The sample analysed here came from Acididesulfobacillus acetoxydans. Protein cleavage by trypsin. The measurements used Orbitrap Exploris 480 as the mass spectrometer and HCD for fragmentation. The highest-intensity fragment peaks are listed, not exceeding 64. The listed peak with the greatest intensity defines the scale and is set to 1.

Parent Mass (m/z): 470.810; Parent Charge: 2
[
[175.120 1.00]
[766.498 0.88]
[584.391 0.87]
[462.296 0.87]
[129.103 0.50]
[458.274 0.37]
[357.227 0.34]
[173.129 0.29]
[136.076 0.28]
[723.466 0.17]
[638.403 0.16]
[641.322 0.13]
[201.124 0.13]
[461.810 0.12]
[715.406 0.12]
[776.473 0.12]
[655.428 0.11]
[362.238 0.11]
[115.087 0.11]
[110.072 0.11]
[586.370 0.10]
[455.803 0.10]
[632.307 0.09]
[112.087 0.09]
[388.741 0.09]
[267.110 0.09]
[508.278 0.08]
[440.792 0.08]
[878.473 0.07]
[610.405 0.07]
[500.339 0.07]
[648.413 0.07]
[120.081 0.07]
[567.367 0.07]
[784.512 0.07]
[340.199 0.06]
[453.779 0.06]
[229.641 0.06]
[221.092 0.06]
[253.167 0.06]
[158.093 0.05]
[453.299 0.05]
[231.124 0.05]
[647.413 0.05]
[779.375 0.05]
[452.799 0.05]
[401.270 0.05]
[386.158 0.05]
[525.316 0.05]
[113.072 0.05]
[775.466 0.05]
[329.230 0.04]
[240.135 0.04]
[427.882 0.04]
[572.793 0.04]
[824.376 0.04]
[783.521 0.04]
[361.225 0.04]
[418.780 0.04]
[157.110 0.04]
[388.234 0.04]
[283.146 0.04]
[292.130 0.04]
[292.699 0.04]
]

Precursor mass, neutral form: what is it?
Taking the proton mass 1.00728 off the m/z and then multiplying by 2 gives 939.605 Da.

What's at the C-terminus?
Arginine, R.

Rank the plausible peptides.
SLRPALKR - highly likely, 95%

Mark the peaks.
imm R-NH3 = 112.087 | y1-H2O = 157.110 | y1-NH3 = 158.093 | a2 = 173.129 | y1 = 175.120 | b2 = 201.124 | y5(2+) = 292.699 | a3 = 329.230 | b3-NH3 = 340.199 | b3 = 357.227 | y6-NH3(2+) = 362.238 | y7-NH3(2+) = 418.780 | precursor-NH3(2+) = 462.296 | b5 = 525.316 | y5-NH3 = 567.367 | y5 = 584.391 | a6 = 610.405 | b6 = 638.403 | y6-NH3 = 723.466 | b7 = 766.498

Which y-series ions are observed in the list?
y1 and y5.

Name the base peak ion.
m/z 175.120 is y1: the last residue (R), charge 1+.

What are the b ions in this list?
b2, b3, b5, b6 and b7.